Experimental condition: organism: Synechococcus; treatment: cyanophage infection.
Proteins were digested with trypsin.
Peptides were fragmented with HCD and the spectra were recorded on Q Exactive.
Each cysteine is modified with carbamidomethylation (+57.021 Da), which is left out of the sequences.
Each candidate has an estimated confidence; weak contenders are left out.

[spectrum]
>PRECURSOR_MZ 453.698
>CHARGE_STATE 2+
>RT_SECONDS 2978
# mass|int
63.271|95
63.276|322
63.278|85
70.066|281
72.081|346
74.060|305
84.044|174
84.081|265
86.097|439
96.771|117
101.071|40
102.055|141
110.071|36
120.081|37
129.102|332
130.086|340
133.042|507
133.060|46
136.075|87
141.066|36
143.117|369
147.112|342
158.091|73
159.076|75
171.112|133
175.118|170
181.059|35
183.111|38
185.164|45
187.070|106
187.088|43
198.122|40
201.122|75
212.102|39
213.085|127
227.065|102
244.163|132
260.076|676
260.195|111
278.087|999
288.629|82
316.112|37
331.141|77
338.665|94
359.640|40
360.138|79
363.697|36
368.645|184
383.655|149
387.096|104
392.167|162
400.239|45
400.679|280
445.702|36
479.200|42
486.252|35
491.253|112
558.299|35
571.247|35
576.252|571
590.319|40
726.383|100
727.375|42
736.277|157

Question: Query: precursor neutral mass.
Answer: 905.381 Da, obtained as 2 × (m/z − 1.00728).

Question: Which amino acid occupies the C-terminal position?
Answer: Residue: arginine (R).

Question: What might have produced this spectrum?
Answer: VACPSCGR
Assignment confidence: 98%

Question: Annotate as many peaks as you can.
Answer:
70.066 immonium P
72.081 immonium V
133.042 immonium C(cam)
143.117 a2
158.091 y1-NH3
171.112 b2
175.118 y1
288.629 y5^2
331.141 b3
359.640 y6-H2O^2
368.645 y6^2
392.167 y3
479.200 y4
576.252 y5
736.277 y6